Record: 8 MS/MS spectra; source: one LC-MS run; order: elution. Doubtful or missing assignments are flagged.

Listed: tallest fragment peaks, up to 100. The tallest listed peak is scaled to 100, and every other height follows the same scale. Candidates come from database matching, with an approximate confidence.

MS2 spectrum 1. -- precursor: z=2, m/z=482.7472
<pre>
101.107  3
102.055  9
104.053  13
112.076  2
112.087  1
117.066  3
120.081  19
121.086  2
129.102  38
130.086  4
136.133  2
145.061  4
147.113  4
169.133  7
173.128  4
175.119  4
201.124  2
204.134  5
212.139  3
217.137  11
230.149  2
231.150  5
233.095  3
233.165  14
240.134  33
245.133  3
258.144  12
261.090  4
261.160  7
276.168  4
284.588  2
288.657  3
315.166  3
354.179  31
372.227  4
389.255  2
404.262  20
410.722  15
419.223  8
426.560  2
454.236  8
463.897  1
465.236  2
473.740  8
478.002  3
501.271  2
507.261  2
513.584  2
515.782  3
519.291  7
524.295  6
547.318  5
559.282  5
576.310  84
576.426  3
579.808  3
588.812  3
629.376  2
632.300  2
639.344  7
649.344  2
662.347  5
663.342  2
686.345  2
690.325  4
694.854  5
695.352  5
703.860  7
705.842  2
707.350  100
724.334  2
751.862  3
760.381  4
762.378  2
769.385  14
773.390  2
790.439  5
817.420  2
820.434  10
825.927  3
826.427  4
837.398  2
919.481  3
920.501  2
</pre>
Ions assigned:
| m/z | ion |
|---|---|
| 175.119 | y1 |
| 276.168 | y2 |
| 404.262 | y3 |
| 519.291 | y4 |
| 576.310 | y5 |
| 288.657 | y5^2 |
| 707.350 | y6 |
| 354.179 | y6^2 |
| 820.434 | y7 |
| 410.722 | y7^2 |
| 454.236 | y8^2 |
| 145.061 | b2 |
| 258.144 | b3 |
| 559.282 | y5-NH3 |
| 690.325 | y6-NH3 |
| 240.134 | b3-H2O |
| 117.066 | a2 |
| 230.149 | a3 |
| 473.740 | parent-H2O^2 |
| 173.128 | internal-SI-CO |
| 201.124 | internal-SI |
| 217.137 | internal-IM-CO |
| 245.133 | internal-IM |
| 101.107 | immonium K |
| 104.053 | immonium M |
| 112.087 | immonium R-NH3 |
Peptide matches: {"GSIMGDKTR": "secure"}
Organism: Akkermansia muciniphila

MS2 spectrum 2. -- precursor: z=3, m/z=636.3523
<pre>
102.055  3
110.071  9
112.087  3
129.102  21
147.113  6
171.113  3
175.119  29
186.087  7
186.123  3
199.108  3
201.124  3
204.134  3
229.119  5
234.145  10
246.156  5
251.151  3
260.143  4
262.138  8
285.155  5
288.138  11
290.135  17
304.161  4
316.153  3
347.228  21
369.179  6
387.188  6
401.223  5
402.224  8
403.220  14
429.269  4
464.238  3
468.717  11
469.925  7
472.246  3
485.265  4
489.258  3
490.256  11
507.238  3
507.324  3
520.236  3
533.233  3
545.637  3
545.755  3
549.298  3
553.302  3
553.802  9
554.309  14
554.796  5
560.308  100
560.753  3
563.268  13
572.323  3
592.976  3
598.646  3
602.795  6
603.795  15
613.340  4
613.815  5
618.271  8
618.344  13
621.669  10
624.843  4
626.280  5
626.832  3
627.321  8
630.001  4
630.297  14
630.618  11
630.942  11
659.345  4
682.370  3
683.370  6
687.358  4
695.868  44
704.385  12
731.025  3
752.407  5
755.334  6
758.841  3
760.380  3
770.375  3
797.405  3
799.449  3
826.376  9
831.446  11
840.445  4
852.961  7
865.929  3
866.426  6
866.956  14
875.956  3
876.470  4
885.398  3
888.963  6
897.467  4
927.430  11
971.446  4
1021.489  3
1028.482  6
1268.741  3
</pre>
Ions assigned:
| m/z | ion |
|---|---|
| 175.119 | y1 |
| 246.156 | y2 |
| 659.345 | y6 |
| 485.265 | y9^2 |
| 549.298 | y10^2 |
| 704.385 | y13^2 |
| 560.308 | y16^3 |
| 897.467 | y17^2 |
| 598.646 | y17^3 |
| 229.119 | b2 |
| 316.153 | b3 |
| 387.188 | b4 |
| 624.843 | b12^2 |
| 831.446 | b16^2 |
| 866.956 | b17^2 |
| 618.344 | y11-H2O^2 |
| 695.868 | y13-NH3^2 |
| 752.407 | y14-NH3^2 |
| 888.963 | y17-NH3^2 |
| 369.179 | b4-H2O |
| 201.124 | a2 |
| 627.321 | internal-PGRNTT |
| 112.087 | immonium R-NH3 |
Peptide matches: {"LDSAIPGRQPGRNTTPAR": "probable"}
Organism: Akkermansia muciniphila

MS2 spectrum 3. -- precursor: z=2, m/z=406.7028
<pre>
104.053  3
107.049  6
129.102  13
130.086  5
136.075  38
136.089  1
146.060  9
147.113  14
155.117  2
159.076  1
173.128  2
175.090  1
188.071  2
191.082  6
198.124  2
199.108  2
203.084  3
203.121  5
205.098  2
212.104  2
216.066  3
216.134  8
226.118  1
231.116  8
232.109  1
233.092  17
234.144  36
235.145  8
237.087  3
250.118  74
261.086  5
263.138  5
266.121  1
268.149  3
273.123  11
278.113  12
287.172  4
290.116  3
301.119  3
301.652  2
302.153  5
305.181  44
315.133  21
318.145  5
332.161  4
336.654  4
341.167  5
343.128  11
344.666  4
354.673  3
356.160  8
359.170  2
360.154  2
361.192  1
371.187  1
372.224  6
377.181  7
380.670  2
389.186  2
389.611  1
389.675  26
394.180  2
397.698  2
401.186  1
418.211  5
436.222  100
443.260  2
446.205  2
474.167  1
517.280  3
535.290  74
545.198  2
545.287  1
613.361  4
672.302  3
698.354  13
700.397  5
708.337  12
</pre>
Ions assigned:
| m/z | ion |
|---|---|
| 147.113 | y1 |
| 234.144 | y2 |
| 305.181 | y3 |
| 436.222 | y4 |
| 535.290 | y5 |
| 268.149 | y5^2 |
| 698.354 | y6 |
| 278.113 | b2 |
| 377.181 | b3 |
| 129.102 | y1-H2O |
| 130.086 | y1-NH3 |
| 216.134 | y2-H2O |
| 287.172 | y3-H2O |
| 418.211 | y4-H2O |
| 517.280 | y5-H2O |
| 341.167 | y6-NH3^2 |
| 261.086 | b2-NH3 |
| 359.170 | b3-H2O |
| 360.154 | b3-NH3 |
| 250.118 | a2 |
| 397.698 | parent-H2O^2 |
| 159.076 | internal-AS |
| 175.090 | internal-MA-CO |
| 203.084 | internal-MA |
| 203.121 | internal-VM-CO |
| 231.116 | internal-VM |
| 235.145 | internal-YV-CO |
| 263.138 | internal-YV |
| 290.116 | internal-MAS |
| 302.153 | internal-VMA |
| 389.186 | internal-VMAS |
| 394.180 | internal-YVM |
| 104.053 | immonium M |
| 136.075 | immonium Y |
Peptide matches: {"NYVMASK": "secure"}
Organism: Akkermansia muciniphila
Apparently also in the isolation window: LSGIAPQK, charge 2, m/z 407.24; its peaks: y3 372.224, y4 443.260, y6 613.361, y7 700.397

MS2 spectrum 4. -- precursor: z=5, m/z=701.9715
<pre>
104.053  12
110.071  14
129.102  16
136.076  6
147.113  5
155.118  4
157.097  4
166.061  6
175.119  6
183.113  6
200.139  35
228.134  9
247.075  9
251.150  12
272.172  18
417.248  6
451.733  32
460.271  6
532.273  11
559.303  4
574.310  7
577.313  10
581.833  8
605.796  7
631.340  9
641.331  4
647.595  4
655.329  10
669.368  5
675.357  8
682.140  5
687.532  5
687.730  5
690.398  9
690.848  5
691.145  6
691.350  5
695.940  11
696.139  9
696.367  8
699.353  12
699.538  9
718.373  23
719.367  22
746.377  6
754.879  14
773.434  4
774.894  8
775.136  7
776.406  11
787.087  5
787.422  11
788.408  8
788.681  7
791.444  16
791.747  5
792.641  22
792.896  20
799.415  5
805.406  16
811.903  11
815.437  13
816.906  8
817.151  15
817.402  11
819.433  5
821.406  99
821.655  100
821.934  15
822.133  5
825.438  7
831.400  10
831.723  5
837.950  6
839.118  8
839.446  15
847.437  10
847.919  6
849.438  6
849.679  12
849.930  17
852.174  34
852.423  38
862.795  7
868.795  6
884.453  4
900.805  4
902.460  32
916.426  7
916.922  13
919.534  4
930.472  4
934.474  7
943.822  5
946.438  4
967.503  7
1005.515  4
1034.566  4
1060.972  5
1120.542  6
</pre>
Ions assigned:
| m/z | ion |
|---|---|
| 147.113 | y1 |
| 417.248 | y4 |
| 532.273 | y5 |
| 631.340 | y6 |
| 718.373 | y7 |
| 805.406 | y8 |
| 902.460 | y9 |
| 451.733 | y9^2 |
| 247.075 | b2 |
| 669.368 | b13^2 |
| 787.422 | b15^2 |
| 837.950 | b16^2 |
| 868.795 | b25^3 |
| 129.102 | y1-H2O |
| 200.139 | y2-H2O |
| 884.453 | y9-H2O |
| 104.053 | immonium M |
| 110.071 | immonium H |
Peptide matches: {"MDTSLKLHGLVAAVHTPFKADGSLNPSSVDAQAK": "probable"}
Organism: Akkermansia muciniphila

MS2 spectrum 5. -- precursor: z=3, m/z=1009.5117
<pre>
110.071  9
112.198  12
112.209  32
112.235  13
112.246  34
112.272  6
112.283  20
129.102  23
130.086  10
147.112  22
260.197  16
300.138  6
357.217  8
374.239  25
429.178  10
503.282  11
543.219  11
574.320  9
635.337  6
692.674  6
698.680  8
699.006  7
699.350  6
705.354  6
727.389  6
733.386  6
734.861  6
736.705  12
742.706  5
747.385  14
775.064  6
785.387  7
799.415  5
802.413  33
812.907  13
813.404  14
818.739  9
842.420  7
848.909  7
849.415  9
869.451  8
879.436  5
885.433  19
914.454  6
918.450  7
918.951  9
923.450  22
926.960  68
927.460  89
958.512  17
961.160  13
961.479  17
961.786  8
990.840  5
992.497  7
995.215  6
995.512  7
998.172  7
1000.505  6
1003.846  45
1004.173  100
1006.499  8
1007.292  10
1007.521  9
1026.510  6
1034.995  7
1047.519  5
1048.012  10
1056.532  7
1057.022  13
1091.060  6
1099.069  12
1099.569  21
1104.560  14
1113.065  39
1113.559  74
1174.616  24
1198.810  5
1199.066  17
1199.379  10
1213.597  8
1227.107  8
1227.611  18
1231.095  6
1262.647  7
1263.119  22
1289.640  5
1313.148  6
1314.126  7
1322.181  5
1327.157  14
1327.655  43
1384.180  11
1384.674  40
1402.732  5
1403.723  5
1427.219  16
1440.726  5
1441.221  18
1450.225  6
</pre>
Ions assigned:
| m/z | ion |
|---|---|
| 147.112 | y1 |
| 260.197 | y2 |
| 374.239 | y3 |
| 503.282 | y4 |
| 574.320 | y5 |
| 705.354 | y6 |
| 802.413 | y7 |
| 1174.616 | y11 |
| 1289.640 | y12 |
| 1402.732 | y13 |
| 879.436 | y16^2 |
| 727.389 | b6 |
| 635.337 | b11^2 |
| 747.385 | b13^2 |
| 812.907 | b14^2 |
| 869.451 | b15^2 |
| 926.960 | b16^2 |
| 1056.532 | b19^2 |
| 1113.065 | b20^2 |
| 1227.107 | b22^2 |
| 1262.647 | b23^2 |
| 1327.157 | b24^2 |
| 1384.180 | b25^2 |
| 1440.726 | b26^2 |
| 129.102 | y1-H2O |
| 130.086 | y1-NH3 |
| 357.217 | y3-NH3 |
| 785.387 | y7-NH3 |
| 927.460 | y17-H2O^2 |
| 1313.148 | y24-NH3^2 |
| 1427.219 | y26-NH3^2 |
| 918.450 | b16-NH3^2 |
| 1047.519 | b19-H2O^2 |
| 1048.012 | b19-NH3^2 |
| 1104.560 | b20-NH3^2 |
| 1003.846 | parent-NH3^3 |
| 300.138 | internal-PMA |
| 429.178 | internal-PMAE |
| 110.071 | immonium H |
| 813.404 | b14^2 13C |
| 918.951 | b16-NH3^2 13C |
| 1004.173 | parent-NH3^3 13C |
| 1113.559 | b20^2 13C |
| 1227.611 | b22^2 13C |
| 1327.655 | b24^2 13C |
Peptide matches: {"RVERGEAPLFNSHMLDASTLPMAENLK": "secure"}
Organism: Akkermansia muciniphila

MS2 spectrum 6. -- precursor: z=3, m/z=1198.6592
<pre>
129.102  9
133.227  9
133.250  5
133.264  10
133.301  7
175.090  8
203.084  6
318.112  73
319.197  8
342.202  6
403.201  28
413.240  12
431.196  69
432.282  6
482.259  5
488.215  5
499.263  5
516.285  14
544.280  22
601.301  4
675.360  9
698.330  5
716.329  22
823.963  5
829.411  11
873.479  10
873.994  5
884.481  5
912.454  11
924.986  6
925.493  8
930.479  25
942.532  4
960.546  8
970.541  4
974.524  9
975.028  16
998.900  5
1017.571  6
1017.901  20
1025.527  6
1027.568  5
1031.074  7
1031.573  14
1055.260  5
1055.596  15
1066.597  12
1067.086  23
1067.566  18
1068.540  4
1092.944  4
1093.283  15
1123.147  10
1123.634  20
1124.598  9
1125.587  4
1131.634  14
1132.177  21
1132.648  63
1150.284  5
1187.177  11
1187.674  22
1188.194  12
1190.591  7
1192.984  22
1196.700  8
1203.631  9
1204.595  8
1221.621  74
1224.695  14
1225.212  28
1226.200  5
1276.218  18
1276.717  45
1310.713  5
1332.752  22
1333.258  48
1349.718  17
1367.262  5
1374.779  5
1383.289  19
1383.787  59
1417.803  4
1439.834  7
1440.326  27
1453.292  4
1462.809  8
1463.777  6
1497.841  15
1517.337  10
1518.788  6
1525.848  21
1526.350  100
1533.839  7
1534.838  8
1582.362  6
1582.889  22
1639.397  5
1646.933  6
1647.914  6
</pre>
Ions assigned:
| m/z | ion |
|---|---|
| 319.197 | y3 |
| 432.282 | y4 |
| 873.479 | y8 |
| 1067.566 | y10 |
| 1221.621 | y12 |
| 1349.718 | y13 |
| 675.360 | y13^2 |
| 1462.809 | y14 |
| 1533.839 | y15 |
| 1646.933 | y16 |
| 823.963 | y16^2 |
| 970.541 | y19^2 |
| 1224.695 | y24^2 |
| 1276.218 | y25^2 |
| 1383.289 | y27^2 |
| 1439.834 | y28^2 |
| 1525.848 | y30^2 |
| 1582.362 | y31^2 |
| 203.084 | b2 |
| 318.112 | b3 |
| 431.196 | b4 |
| 544.280 | b5 |
| 601.301 | b6 |
| 716.329 | b7 |
| 829.411 | b8 |
| 930.479 | b9 |
| 924.986 | b18^2 |
| 974.524 | b19^2 |
| 1031.074 | b20^2 |
| 1066.597 | b21^2 |
| 1123.147 | b22^2 |
| 1187.177 | b23^2 |
| 1332.752 | b26^2 |
| 1517.337 | b30^2 |
| 129.102 | y1-H2O |
| 1203.631 | y12-H2O |
| 1204.595 | y12-NH3 |
| 1123.634 | y22-NH3^2 |
| 1187.674 | y23-NH3^2 |
| 1374.779 | y27-NH3^2 |
| 698.330 | b7-H2O |
| 912.454 | b9-H2O |
| 1025.527 | b10-H2O |
| 175.090 | a2 |
| 403.201 | a4 |
| 516.285 | a5 |
| 1192.984 | parent-NH3^3 |
| 342.202 | internal-DLI |
| 925.493 | b18^2 13C |
| 975.028 | b19^2 13C |
| 1031.573 | b20^2 13C |
| 1276.717 | y25^2 13C |
| 1333.258 | b26^2 13C |
| 1383.787 | y27^2 13C |
| 1534.838 | y15 13C |
Peptide matches: {"AMDLIGDLTLCGKPILGHVIAIKPGHGPNTELTAK": "secure"}
Organism: Akkermansia muciniphila

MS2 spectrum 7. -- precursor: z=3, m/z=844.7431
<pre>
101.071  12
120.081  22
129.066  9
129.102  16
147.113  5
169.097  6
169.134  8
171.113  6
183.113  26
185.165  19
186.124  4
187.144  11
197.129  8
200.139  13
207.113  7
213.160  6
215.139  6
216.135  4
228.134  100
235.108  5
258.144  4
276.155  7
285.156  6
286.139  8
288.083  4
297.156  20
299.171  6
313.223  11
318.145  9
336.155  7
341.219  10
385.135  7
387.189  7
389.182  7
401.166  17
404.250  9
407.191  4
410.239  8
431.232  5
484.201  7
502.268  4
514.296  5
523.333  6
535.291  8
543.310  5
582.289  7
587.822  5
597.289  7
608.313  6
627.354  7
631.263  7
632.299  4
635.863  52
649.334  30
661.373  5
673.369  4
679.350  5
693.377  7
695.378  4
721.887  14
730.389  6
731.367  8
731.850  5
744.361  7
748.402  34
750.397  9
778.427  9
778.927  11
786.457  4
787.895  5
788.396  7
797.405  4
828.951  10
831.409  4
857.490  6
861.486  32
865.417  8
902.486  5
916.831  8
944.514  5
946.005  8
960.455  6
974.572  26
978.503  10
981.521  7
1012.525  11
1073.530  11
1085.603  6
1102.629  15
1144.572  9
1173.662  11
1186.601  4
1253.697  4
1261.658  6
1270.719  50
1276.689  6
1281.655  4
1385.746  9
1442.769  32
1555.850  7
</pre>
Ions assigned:
| m/z | ion |
|---|---|
| 608.313 | y5 |
| 679.350 | y6 |
| 750.397 | y7 |
| 865.417 | y8 |
| 978.503 | y9 |
| 1261.658 | y12 |
| 235.108 | b2 |
| 336.155 | b3 |
| 318.145 | b3-H2O |
| 207.113 | a2 |
| 101.071 | immonium Q |
| 120.081 | immonium F |
Peptide matches: {"YATMLDSFNVEPSVLDAAYAAQR": "probable"}
Organism: Akkermansia muciniphila
Apparently also in the isolation window: GAVIGDDPVFSKNIASFTIGDPAQLLVNMKEK, charge 4, m/z 844.45; its peaks: b2 129.066, y1 147.113, b3 228.134, y2 276.155, b4 341.219, y3 404.250, y4 535.291, y5 649.334, y6 748.402, y7 861.486, y8 974.572, y9 1102.629, y10 1173.662, y11 1270.719, y12 1385.746, y13 1442.769, y14 1555.850

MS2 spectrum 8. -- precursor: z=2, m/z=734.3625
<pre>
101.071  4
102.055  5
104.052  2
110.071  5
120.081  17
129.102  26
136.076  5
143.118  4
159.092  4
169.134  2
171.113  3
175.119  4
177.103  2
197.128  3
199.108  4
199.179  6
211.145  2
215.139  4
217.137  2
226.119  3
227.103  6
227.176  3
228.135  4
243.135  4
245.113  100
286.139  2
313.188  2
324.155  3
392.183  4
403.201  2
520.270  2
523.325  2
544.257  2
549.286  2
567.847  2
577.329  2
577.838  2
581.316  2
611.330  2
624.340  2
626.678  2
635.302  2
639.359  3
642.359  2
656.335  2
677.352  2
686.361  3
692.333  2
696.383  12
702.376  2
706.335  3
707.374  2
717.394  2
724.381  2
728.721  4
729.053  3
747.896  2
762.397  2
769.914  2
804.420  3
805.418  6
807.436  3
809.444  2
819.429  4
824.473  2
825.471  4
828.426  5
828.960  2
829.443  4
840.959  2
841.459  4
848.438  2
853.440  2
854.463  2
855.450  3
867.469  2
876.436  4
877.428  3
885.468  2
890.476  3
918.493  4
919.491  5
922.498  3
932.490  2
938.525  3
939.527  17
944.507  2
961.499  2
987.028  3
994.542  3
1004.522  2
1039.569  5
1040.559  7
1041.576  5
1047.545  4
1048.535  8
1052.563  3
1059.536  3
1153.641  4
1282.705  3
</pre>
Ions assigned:
| m/z | ion |
|---|---|
| 245.113 | y2 |
| 392.183 | y3 |
| 227.176 | b2 |
| 656.335 | b6 |
| 876.436 | b8 |
| 227.103 | y2-H2O |
| 199.179 | a2 |
| 102.055 | immonium E |
| 120.081 | immonium F |
| 136.076 | immonium Y |
| 159.092 | immonium W |
Peptide matches: {"LLGEGWYGLSFPE": "favoured", "LIGEGWYGLSFPE": "outside chance"}

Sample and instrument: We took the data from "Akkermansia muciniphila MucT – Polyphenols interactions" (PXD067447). Biological source: Akkermansia muciniphila ATCC BAA-835. Sample details: strain: MucT (ATCC BAA-835); material: cells; medium: basal medium; treatment: vehicle control; time: 21 h. Digestion: trypsin. Note that the data were acquired on Orbitrap Exploris 480 with HCD fragmentation.